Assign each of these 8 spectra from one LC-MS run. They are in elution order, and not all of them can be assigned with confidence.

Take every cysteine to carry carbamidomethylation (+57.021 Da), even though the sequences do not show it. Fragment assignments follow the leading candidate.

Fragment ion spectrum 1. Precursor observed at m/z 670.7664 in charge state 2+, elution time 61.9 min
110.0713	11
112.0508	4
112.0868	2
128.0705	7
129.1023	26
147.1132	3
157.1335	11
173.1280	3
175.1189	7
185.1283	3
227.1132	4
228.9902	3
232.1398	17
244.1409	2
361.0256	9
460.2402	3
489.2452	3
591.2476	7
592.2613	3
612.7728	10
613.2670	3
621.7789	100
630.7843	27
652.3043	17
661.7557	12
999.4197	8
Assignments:
  112.0868 immonium R-NH3
  175.1189 y1
  227.1132 b2-NH3
  232.1398 y2
  244.1409 b2
  489.2452 y5
  591.2476 b5-H3PO4
  621.7789 p-H3PO4++
  652.3043 y6
  661.7557 p-H2O++
  999.4197 y9-H3PO4
Sequence: SRS[Phospho]YDYAGEGR [98%]

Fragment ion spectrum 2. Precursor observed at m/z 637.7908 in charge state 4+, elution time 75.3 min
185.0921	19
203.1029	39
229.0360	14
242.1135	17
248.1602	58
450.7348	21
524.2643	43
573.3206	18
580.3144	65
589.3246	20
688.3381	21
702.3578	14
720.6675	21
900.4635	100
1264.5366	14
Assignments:
  185.0921 int(TT-H2O)
  203.1029 int(TT)
  242.1135 b3-H2O
  248.1602 y2
  450.7348 y8++
  573.3206 y5
  702.3578 y6
  720.6675 y19+++
  900.4635 y8
Sequence: GTTEGGDHLS[Phospho]NEELKPTEPVETK [20%] or GT[Phospho]TEGGDHLSNEELKPTEPVETK [20%] or GTT[Phospho]EGGDHLSNEELKPTEPVETK [15%] or other [45%]
The peaks do not settle the modification site.

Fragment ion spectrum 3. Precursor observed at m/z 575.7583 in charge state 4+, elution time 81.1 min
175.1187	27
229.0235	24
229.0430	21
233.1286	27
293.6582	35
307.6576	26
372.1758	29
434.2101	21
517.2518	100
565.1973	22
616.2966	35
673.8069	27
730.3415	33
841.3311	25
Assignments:
  175.1187 y1
  307.6576 b5-H3PO4++
  372.1758 b6-H3PO4++
  434.2101 b3
  517.2518 b4-H3PO4
  616.2966 y10++
  673.8069 y11++
  730.3415 y12++
  841.3311 b6
Sequence: NRYT[Phospho]PELDSFDQEQHGKR [90%]

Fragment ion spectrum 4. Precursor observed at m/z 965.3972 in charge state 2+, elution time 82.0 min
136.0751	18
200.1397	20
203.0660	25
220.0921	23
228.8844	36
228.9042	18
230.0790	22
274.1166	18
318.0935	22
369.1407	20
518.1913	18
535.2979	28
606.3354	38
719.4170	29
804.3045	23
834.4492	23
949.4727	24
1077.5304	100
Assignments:
  136.0751 immonium Y
  203.0660 y2-NH3
  220.0921 y2
  230.0790 int(DN)
  318.0935 y3-NH3
  535.2979 b6
  606.3354 b7
  719.4170 b8
  834.4492 b9
  949.4727 b10
  1077.5304 b11
Sequence: AAALAHAIDDQSS[Phospho]YTDNS [50%] or AAALAHAIDDQS[Phospho]SYTDNS [20%] or AAALAHAIDDQSSY[Phospho]TDNS [10%] or AAALAHAIDDQSSYT[Phospho]DNS [5%]
The peaks do not settle the modification site.

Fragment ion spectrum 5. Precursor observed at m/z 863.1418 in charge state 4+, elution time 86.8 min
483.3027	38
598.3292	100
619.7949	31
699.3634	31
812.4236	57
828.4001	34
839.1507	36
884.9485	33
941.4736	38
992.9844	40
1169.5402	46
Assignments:
  483.3027 b4
  598.3292 b5
  619.7949 b12-H3PO4++
  699.3634 y12++
  812.4236 b7
  828.4001 y14++
  884.9485 y15++
  941.4736 b8
  992.9844 y17++
  1169.5402 b11
Sequence: RNIVDVDEGGNS[Phospho]ESELEEPEKISHQQSSTR [75%] or RNIVDVDEGGNSES[Phospho]ELEEPEKISHQQSSTR [15%]
The peaks do not settle the modification site.

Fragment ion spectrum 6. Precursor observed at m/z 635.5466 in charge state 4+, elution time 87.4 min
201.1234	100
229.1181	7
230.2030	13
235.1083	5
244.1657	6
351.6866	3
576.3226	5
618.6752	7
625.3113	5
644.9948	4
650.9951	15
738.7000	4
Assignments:
  201.1234 b2
  244.1657 y2
Sequence: ISVTHFHPMWPPT[Phospho]DPAIQCPK [30%] or ISVT[Phospho]HFHPMWPPTDPAIQCPK [25%] or other [45%]
The peaks do not settle the modification site.

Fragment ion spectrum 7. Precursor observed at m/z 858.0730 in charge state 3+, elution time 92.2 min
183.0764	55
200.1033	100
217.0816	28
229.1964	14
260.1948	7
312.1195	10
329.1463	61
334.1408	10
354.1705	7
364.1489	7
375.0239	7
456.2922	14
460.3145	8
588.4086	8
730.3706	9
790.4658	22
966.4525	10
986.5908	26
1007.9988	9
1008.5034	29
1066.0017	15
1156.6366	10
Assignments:
  183.0764 b2-NH3
  200.1033 b2
  217.0816 int(ES)
  260.1948 y2
  312.1195 b3-NH3
  329.1463 b3
  460.3145 y4
  588.4086 y5
  790.4658 y7
  986.5908 y9
  1066.0017 y20++
Sequence: AQELSDESGSNSITS[Phospho]PVSDKSLIK [55%] or AQELSDESGSNS[Phospho]ITSPVSDKSLIK [10%] or AQELSDESGSNSIT[Phospho]SPVSDKSLIK [5%] or AQELSDESGS[Phospho]NSITSPVSDKSLIK [5%] or other [25%]
The peaks do not settle the modification site.

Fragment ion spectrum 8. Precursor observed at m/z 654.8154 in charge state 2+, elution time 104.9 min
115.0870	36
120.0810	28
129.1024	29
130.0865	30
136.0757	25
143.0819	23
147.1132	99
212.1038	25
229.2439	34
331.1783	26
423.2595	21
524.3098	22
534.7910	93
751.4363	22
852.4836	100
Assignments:
  115.0870 a2
  120.0810 immonium F
  129.1024 y1-H2O
  130.0865 y1-NH3
  136.0757 immonium Y
  143.0819 b2
  147.1132 y1
  212.1038 b3-H3PO4
  423.2595 y3
  524.3098 y4
  534.7910 y9-H3PO4++
  751.4363 y6
  852.4836 y7
Sequence: AAS[Phospho]FTNLTYIK [99%]

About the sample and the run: The specimen is from Caenorhabditis elegans. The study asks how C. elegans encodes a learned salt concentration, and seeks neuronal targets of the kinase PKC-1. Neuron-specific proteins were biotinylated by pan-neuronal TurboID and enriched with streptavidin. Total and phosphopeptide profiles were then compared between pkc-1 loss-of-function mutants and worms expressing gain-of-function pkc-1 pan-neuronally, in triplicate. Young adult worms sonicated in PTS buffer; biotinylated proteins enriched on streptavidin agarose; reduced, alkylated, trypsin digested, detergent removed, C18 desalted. Sample conditions: material: whole animals, neuronal proteins labelled by TurboID; genotype: pan-neuronal pkc-1(A160E) gain of function; pan-neuronal TurboID; time: young adult; extract: streptavidin-enriched proteins, phosphopeptides. Protein cleavage by trypsin. Fragmentation by HCD; spectra measured on Q Exactive HF.